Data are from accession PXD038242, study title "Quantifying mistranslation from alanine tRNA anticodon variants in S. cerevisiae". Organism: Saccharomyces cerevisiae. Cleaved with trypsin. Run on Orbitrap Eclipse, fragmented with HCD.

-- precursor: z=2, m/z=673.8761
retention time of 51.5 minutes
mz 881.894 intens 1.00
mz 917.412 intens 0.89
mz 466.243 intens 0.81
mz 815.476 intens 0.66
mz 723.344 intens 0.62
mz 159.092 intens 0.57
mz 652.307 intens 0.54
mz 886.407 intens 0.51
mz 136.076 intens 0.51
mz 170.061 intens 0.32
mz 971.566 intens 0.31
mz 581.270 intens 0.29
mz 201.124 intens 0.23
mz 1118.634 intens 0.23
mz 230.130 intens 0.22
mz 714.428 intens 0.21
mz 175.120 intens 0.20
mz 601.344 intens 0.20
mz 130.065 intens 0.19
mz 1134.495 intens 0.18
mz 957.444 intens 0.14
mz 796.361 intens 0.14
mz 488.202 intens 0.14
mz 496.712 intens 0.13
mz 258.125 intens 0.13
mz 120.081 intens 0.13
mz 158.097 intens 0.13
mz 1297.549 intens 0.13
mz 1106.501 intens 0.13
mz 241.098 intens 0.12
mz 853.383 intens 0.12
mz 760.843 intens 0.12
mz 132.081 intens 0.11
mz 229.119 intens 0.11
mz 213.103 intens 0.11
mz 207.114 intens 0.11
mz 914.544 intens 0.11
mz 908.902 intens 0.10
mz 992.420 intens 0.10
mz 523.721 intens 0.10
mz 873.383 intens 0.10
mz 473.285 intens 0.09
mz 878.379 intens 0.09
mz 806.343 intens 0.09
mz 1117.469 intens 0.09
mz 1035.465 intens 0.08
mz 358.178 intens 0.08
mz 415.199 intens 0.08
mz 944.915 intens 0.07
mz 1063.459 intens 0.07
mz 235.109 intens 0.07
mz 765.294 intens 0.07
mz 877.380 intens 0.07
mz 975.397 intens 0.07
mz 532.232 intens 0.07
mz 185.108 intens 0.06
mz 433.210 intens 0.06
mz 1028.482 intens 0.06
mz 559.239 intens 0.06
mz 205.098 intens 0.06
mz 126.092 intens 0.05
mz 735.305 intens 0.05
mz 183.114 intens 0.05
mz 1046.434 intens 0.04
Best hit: EVFGVTLQQK[Acetyl]R
ID confidence: 99%
PTMs: acetylation on K10; Molecular formula: C60H99N17O18; Precursor error: +1.7 ppm; Organism: Saccharomyces cerevisiae; Measured neutral mass: 1345.738 Da; Order taken from the database: E1-V2, Q9-K10
Marked peaks:
ion	m/z
y(6)	815.476
y(8)	971.566
a(2)	201.124
y(9)	1118.634
y(5)	714.428
y(1)	175.120
y(4)	601.344
imm(F)	120.081
b(2)	229.119
y(7)	914.544
y(3)	473.285
b(3)-H2O	358.178
b(4)-H2O	415.199
b(4)	433.210
imm(K(ac)-NH3)	126.092